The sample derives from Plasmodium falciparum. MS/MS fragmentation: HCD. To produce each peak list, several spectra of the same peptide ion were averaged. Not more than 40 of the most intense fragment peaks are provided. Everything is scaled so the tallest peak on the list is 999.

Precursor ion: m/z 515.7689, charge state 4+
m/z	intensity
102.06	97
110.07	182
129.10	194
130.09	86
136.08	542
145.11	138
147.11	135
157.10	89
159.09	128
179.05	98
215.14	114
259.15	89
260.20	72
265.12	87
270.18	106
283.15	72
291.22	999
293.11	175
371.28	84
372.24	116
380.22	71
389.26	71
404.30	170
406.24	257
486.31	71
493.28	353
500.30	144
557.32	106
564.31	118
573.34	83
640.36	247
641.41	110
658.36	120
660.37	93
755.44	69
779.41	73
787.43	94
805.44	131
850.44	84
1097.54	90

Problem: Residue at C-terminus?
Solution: Lysine (K).

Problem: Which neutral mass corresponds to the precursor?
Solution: It comes to 2059.046 Da, via (m/z − 1.00728) × 4.

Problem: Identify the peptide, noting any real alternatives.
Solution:
  (+144.10)-NLQGTFYEIATNASDK(+144.10) (very strong)

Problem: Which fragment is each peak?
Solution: 291.22 (y1), 136.08 (imm Y), 493.28 (y3), 406.24 (y2), 640.36 (b5-18), 293.11 (int(YE)), 500.30 (b3), 145.11 (tag ion), 805.44 (b6), 658.36 (b5), 564.31 (y4), 372.24 (b2), 557.32 (b4), 102.06 (imm E), 787.43 (b6-18), 1097.54 (b8), 259.15 (b1), 265.12 (int(YE-28)), 850.44 (y7), 779.41 (y6)

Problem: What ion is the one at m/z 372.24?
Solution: It is b2 at m/z 372.24: the first 2 residues (NL), charge 1+.

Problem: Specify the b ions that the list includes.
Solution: b1, b2, b3, b4, b5, b6 and b8.